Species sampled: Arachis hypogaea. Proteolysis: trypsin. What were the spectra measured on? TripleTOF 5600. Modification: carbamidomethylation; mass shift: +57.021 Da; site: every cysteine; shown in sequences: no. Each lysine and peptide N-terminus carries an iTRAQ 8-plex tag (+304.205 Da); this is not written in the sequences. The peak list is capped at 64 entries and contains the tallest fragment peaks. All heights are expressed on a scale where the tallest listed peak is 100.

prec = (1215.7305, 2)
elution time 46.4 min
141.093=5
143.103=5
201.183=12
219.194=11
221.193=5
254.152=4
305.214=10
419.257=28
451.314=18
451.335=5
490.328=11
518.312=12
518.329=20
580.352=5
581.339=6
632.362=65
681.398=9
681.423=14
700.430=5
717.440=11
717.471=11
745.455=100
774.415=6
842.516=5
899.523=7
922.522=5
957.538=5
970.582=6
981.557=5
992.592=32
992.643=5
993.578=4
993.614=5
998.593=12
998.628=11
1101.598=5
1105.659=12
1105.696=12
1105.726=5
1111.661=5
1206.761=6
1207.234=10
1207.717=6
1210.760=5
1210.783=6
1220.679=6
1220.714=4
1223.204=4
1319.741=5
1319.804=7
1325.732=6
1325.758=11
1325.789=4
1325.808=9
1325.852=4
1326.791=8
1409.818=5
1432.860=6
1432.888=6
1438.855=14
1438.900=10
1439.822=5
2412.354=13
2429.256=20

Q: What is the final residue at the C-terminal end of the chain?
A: K = lysine.

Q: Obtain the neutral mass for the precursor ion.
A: 2429.446 Da, where the mass equals 2 times (m/z − 1.00728).

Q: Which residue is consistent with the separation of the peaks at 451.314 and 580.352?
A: The observed gap, 129.038, agrees with the residue mass of glutamate (E), 129.043.

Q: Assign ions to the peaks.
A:
451.314: y1 +K
580.352: y2 +E
681.398: y3 +T
992.592: y6 +PTL
1105.659: y7 +L
1220.714: y8 +D
1432.860: y10 +IV
419.257: b1 +N
518.329: b2 +V
632.362: b3 +N
745.455: b4 +L
842.516: b5 +P
899.523: b6 +G
998.593: b7 +V
1111.661: b8 +I
1210.760: b9 +V
1325.758: b10 +D
1438.855: b11 +L
981.557: b7-NH3
490.328: a2
1207.234: precursor-NH3++
254.152: int PGV
305.214: whole tag

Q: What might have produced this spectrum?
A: NVNLPGVIVDLPTLTEK, probability 99%

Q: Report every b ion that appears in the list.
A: b1, b2, b3, b4, b5, b6, b7, b8, b9, b10 and b11.

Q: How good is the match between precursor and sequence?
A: Against the calculated m/z of 1215.7250, the error is +4.5 ppm.

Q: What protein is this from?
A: Pyruvate kinase (Ahy_A04g020321, A0A445DHF2), residues 174 to 190.